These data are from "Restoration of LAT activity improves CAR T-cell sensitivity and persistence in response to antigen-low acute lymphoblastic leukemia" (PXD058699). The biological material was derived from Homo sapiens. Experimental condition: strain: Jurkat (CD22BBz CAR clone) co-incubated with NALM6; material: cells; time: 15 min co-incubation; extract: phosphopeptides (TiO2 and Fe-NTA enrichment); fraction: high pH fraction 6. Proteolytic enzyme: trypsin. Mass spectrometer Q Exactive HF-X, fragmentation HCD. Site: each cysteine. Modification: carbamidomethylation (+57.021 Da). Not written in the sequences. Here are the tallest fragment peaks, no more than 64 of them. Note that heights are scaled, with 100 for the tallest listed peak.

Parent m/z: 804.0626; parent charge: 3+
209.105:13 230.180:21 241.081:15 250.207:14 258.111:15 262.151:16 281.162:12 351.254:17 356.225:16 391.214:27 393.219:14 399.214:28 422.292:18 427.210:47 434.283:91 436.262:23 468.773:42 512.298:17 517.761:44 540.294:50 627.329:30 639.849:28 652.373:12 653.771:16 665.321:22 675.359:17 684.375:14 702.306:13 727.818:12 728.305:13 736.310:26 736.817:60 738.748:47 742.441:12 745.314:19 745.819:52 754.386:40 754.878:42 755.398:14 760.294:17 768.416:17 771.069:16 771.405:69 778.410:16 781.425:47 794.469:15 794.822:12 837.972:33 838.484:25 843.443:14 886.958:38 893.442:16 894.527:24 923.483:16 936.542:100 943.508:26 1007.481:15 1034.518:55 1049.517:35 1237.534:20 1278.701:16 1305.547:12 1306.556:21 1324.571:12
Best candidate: FAAHISPAQGS(+79.97)PK(+4.03)PPPAAS(+79.97)PGVR(+6.02) [90%]
Chemical formula: C95[13C]6H156[2H]4N30O34P2 | Monoisotopic mass: 2409.1641 Da | Precursor error: +0.8 ppm | Backbone bonds with an ion: 6 of 22 | Protein: Transcription factor EB (TFEB, P19484) | Position in protein: 104-126 | Precursor neutral mass: 2409.166 Da
Identified fragments:
y4: 434.283
y10: 1034.518
y10^2: 517.761
b4: 427.210
b5: 540.294
b6: 627.329
b9: 923.483
y10-H3PO4: 936.542
y10-H3PO4^2: 468.773
y17-H3PO4^2: 843.443
y18-H3PO4^2: 886.958
y19-H3PO4^2: 943.508
b11-H3PO4: 1049.517
b13-H3PO4: 1278.701
b13-H3PO4^2: 639.849
a4: 399.214
a5: 512.298
precursor-H3PO4^3: 771.405
internal AH: 209.105
internal PK(+4.03): 230.180